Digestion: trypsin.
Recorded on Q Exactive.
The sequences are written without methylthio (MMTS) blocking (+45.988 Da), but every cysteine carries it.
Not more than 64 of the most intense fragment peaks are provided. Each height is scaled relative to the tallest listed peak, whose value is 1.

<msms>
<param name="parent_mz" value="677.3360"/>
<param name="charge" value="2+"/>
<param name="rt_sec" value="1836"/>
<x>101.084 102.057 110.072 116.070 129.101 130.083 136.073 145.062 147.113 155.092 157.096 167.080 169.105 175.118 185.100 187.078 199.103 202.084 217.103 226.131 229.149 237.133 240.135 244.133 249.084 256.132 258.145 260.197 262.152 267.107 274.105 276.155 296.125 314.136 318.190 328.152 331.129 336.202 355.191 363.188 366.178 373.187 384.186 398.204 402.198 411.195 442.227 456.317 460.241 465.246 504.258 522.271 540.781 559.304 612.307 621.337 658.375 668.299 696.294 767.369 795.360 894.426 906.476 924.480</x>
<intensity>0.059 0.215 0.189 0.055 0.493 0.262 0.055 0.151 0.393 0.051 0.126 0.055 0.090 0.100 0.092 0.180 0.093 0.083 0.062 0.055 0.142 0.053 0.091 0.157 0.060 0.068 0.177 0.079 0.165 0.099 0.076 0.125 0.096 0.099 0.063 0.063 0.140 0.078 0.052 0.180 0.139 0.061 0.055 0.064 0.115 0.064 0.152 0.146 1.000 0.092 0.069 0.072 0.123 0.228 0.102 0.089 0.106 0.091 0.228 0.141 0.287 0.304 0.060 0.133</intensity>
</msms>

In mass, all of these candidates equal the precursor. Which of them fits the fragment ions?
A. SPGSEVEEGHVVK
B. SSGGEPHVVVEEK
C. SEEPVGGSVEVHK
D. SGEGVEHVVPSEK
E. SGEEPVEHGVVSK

D fits best. The counts of b and y ions that match are 1 for A, 3 for B, 1 for C, 14 for D and 4 for E.

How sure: firm, 99%
Matched peaks: 110.072 imm(H), 129.101 y1-H2O, 145.062 b2, 147.113 y1, 157.096 internal GV, 237.133 internal HV, 258.145 y2-H2O, 267.107 internal EH, 274.105 b3, 276.155 y2, 296.125 internal PSE-H2O, 314.136 internal PSE, 331.129 b4, 336.202 internal HVV, 363.188 y3, 366.178 internal VEH, 442.227 y4-H2O, 460.241 y4, 465.246 internal VEHV, 540.781 y10 2+, 559.304 y5, 658.375 y6, 668.299 a7, 696.294 b7, 767.369 a8, 795.360 b8, 894.426 b9, 906.476 y8-H2O, 924.480 y8